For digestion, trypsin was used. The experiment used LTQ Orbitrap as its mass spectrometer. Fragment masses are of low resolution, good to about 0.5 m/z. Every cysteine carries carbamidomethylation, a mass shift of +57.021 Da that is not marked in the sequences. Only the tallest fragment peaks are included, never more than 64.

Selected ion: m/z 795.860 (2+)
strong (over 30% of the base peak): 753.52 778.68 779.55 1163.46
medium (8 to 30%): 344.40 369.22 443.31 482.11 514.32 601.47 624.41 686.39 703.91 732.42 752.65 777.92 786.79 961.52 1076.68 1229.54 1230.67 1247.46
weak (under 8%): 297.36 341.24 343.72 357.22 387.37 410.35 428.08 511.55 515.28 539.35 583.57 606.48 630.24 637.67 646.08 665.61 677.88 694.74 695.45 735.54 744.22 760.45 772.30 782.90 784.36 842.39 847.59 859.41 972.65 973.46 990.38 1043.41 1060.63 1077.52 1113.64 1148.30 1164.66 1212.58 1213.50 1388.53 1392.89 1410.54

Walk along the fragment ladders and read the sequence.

A neutral mass of 1589.705 Da follows from the precursor at m/z 795.860 with charge 2+.

y ladder, starting at 19.018 for water plus a proton, read from the C-terminus:
y? 344.40: +325.38 = an open gap
y? 443.31: +98.91 = V
y? 514.32: +71.01 = A
y? 601.47: +87.15 = S
y? 732.42: +130.95 = M
y? 847.59: +115.17 = D
y? 961.52: +113.93 = N
y? 1076.68: +115.16 = D
y? 1163.46: +86.78 = S
Last y ion to whole peptide (MH+): 427.25 = an open gap

For the b series, read from the N-terminus and start from a proton (1.007):
b? 428.08: +427.07 = an open gap
b? 630.24: +202.16 = a gap, perhaps A + M, or D + S, or T + T
b? 744.22: +113.98 = N
b? 859.41: +115.19 = D
b? 990.38: +130.97 = M
b? 1148.30: +157.92 = a gap, perhaps A + S, or G + T
b? 1247.46: +99.16 = V
b? 1410.54: +163.08 = Y
(MH+ - H2O) less the final b ion: 162.16 = an open gap

Putting the steps together: [gap 427.07]SDNDMSAVY[gap 162.16]. This is not a full sequence.

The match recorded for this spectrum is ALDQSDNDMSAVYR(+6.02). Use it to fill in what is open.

- ALDQ: calculated 427.207, observed 427.07
- R(+6.02): calculated 162.121, observed 162.16
Calculated mass 1589.709 Da; observed 1589.705 Da.

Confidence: confident
Labelled peaks:
344.40: y2+
410.35: b4-H2O+
428.08: b4+
443.31: y3+
514.32: y4+
601.47: y5+
630.24: b6+
703.91: y12++
732.42: y6+
744.22: b7+
760.45: y13++
786.79: precursor-H2O++
842.39: b8-NH3+
847.59: y7+
859.41: b8+
961.52: y8+
990.38: b9+
1076.68: y9+
1148.30: b11+
1163.46: y10+
1229.54: b12-H2O+
1230.67: b12-H2O+ isotope
1247.46: b12+
1388.53: y12-H2O+
1410.54: b13+